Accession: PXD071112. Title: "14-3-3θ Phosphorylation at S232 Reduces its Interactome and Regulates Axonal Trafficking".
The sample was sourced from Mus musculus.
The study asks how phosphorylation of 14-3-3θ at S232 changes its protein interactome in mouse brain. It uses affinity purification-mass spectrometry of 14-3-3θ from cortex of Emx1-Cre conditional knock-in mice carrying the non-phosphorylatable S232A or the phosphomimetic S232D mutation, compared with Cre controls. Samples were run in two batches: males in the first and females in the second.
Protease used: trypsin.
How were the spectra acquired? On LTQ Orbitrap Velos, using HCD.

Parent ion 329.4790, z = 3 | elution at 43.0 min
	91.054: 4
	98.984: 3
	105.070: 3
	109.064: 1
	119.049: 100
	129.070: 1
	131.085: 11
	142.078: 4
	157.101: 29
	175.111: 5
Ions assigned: no ion series assigned
Matches: unassigned